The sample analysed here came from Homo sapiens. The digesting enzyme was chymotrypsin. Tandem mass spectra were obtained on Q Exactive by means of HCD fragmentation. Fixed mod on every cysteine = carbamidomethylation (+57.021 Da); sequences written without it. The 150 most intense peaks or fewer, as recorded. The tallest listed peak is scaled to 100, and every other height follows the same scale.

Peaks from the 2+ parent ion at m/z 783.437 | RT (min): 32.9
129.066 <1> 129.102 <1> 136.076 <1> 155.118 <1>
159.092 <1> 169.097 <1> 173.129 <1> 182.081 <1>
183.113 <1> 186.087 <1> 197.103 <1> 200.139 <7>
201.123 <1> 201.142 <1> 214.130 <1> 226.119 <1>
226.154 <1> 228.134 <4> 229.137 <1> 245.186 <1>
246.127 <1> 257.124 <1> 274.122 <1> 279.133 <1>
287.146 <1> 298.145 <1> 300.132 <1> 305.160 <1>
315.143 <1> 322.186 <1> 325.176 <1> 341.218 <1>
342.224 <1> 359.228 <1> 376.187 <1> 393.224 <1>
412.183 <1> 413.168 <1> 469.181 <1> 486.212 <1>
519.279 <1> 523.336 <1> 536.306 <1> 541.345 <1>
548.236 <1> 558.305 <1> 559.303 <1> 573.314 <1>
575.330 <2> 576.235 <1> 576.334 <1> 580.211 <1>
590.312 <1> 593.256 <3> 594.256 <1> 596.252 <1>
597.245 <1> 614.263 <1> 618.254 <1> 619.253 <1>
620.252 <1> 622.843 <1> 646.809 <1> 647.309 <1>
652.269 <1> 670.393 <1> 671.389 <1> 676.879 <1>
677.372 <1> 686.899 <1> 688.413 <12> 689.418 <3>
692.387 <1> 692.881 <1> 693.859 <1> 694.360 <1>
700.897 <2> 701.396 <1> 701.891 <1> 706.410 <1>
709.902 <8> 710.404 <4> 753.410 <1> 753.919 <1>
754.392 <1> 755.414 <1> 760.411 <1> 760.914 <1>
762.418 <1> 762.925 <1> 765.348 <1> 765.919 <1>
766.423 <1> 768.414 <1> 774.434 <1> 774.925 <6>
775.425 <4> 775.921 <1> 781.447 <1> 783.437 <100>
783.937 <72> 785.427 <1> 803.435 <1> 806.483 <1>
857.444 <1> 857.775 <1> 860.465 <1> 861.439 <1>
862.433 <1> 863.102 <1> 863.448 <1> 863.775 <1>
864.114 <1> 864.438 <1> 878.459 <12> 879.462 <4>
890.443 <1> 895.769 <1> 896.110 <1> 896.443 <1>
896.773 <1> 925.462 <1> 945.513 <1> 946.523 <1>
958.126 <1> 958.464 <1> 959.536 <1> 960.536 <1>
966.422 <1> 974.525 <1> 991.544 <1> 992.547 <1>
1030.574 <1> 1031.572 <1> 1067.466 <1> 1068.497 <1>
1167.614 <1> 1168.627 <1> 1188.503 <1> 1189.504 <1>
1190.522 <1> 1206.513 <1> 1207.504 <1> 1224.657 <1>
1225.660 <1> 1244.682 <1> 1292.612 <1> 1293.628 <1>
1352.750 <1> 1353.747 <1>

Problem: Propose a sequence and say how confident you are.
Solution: GRKGHAVGDIPGVRF
Match probability: 0.99

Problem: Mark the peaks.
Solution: b2-17 at 197.103, b2 at 214.130, int(AVG) at 228.134, int(AVG) iso1 at 229.137, y2-17 at 305.160, y2 at 322.186, b3 at 342.224, y7-18^2 at 393.224, b5-17 at 519.279, b5 at 536.306, y5-17 at 558.305, y5-17 iso1 at 559.303, b12^2 at 573.314, y5 at 575.330, y5 iso1 at 576.334, b6-17 at 590.312, b13^2 at 622.843, y6-17 at 671.389, y13^2 at 676.879, y6 at 688.413, y6 iso1 at 689.418, b14-17^2 at 692.387, b14^2 at 700.897, b14^2 iso1 at 701.396, b7 at 706.410, parent-18^2 at 774.434, parent-17^2 at 774.925, parent-17^2 iso1 at 775.425, parent-17^2 iso2 at 775.921, parent^2 at 783.437, parent^2 iso1 at 783.937, y7-18 at 785.427, y7 at 803.435, y8 at 860.465, b9-17 at 861.439, b9 at 878.459, b9 iso1 at 879.462, y9 at 959.536, y9 iso1 at 960.536, b10-17 at 974.525, b10 at 991.544, b10 iso1 at 992.547, y10 at 1030.574, y10 iso1 at 1031.572, y11 at 1167.614, y11 iso1 at 1168.627, y12 at 1224.657, y12 iso1 at 1225.660, b13 at 1244.682, y13 at 1352.750, y13 iso1 at 1353.747

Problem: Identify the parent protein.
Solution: Small ribosomal subunit protein uS12 (RPS23, P62266), residues 106 to 120.

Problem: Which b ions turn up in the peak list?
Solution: b2, b3, b5, b7, b9, b10, b12, b13 and b14.

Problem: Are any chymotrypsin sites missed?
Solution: Zero missed sites.